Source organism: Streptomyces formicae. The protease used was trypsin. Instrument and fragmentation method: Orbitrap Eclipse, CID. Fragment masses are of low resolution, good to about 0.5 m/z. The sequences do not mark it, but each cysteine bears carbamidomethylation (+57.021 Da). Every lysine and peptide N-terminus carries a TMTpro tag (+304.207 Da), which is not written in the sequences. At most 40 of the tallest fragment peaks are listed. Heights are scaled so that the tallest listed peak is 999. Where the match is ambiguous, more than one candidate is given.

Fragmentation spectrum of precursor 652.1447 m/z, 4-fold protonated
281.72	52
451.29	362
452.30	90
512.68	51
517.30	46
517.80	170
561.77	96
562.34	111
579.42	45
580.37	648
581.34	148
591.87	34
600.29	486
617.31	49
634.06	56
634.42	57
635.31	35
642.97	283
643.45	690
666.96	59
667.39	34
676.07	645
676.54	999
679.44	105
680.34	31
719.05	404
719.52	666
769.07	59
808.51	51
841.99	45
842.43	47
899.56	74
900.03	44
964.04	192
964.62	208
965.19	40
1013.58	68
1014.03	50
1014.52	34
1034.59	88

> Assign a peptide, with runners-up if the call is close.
{"RKPFSVVLFDEVEK": "98%"}

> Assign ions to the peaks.
y1 at 451.29, y1 iso1 at 452.30, b9+++ at 561.77, y2-H2O at 562.34, y2 at 580.37, y2 iso1 at 581.34, b10+++ at 600.29, b11+++ at 643.45, b12+++ at 676.54, y3 at 679.44, y3 iso1 at 680.34, b13+++ at 719.52, b9++ at 841.99, b10++ at 899.56, b11++ at 964.04, b12++ at 1013.58

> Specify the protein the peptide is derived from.
ATP-dependent Clp protease ATP-binding subunit (J4032_02715, A0ABY3WDC2), residues 613 to 626 (other genes whose proteins hold it: 1).

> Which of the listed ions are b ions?
b9, b10, b11, b12 and b13.

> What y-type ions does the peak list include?
y1, y2 and y3.

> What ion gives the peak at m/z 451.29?
The annotation at m/z 451.29 is y1, which stands for the last residue (K), charge 1+.